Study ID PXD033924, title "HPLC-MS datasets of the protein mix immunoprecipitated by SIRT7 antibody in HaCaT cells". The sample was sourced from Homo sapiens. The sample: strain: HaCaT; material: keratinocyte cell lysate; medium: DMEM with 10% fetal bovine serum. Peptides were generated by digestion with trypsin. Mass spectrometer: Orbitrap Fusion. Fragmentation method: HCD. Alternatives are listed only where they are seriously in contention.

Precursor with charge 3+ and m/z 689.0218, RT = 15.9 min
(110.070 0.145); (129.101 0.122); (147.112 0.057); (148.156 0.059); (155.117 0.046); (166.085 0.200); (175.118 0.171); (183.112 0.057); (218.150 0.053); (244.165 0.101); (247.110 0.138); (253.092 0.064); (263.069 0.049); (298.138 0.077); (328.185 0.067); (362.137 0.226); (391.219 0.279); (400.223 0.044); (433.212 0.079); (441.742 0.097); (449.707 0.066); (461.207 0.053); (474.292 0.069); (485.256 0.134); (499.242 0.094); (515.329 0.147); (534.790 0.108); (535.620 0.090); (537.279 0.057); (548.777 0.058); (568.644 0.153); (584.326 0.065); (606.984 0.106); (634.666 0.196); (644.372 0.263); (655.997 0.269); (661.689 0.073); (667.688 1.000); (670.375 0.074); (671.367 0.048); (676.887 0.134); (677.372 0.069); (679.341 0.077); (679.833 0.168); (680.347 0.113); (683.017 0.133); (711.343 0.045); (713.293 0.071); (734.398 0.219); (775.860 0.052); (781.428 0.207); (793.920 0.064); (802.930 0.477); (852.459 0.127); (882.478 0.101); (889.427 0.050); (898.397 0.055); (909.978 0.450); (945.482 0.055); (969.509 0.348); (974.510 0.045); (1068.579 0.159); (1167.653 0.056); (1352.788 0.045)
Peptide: VM(ox)DVHDGKVVSTHEQVLR, almost certain
Formula: C87H145N27O29S; Theoretical neutral mass: 2064.0422 Da; Share of listed intensity explained: 77%; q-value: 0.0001; From protein: Keratin, type I cytoskeletal 14 (KRT14, P02533); Organism: Homo sapiens; Precursor neutral mass: 2064.044 Da; Residues the ladder does not order: G7-K8, Q15-V16
Labelled peaks:
(110.070 0.145) [imm H]; (129.101 0.122) [n/a]; (147.112 0.057) [n/a]; (148.156 0.059) [n/a]; (155.117 0.046) [n/a]; (166.085 0.200) [n/a]; (175.118 0.171) [y1]; (183.112 0.057) [b2-64]; (218.150 0.053) [n/a]; (244.165 0.101) [n/a]; (247.110 0.138) [b2]; (253.092 0.064) [internal HD]; (263.069 0.049) [internal M(ox)D]; (298.138 0.077) [b3-64]; (328.185 0.067) [n/a]; (362.137 0.226) [b3]; (391.219 0.279) [y6^2]; (400.223 0.044) [n/a]; (433.212 0.079) [a4]; (441.742 0.097) [y7^2]; (449.707 0.066) [b8^2]; (461.207 0.053) [b4]; (474.292 0.069) [n/a]; (485.256 0.134) [y8^2]; (499.242 0.094) [b9^2]; (515.329 0.147) [y4]; (534.790 0.108) [y9^2]; (535.620 0.090) [n/a]; (537.279 0.057) [n/a]; (548.777 0.058) [b10^2]; (568.644 0.153) [y15^3]; (584.326 0.065) [y10^2]; (606.984 0.106) [y16^3]; (634.666 0.196) [n/a]; (644.372 0.263) [y5]; (655.997 0.269) [y17^3]; (661.689 0.073) [n/a]; (667.688 1.000) [prec-64^3]; (670.375 0.074) [n/a]; (671.367 0.048) [n/a]; (676.887 0.134) [y12^2]; (677.372 0.069) [n/a]; (679.341 0.077) [n/a]; (679.833 0.168) [n/a]; (680.347 0.113) [n/a]; (683.017 0.133) [prec-18^3]; (711.343 0.045) [b13^2]; (713.293 0.071) [b6]; (734.398 0.219) [y13^2]; (775.860 0.052) [b14^2]; (781.428 0.207) [y6]; (793.920 0.064) [y14-18^2]; (802.930 0.477) [y14^2]; (852.459 0.127) [y15^2]; (882.478 0.101) [y7]; (889.427 0.050) [b16^2]; (898.397 0.055) [b8]; (909.978 0.450) [y16^2]; (945.482 0.055) [n/a]; (969.509 0.348) [y8]; (974.510 0.045) [n/a]; (1068.579 0.159) [y9]; (1167.653 0.056) [y10]; (1352.788 0.045) [n/a]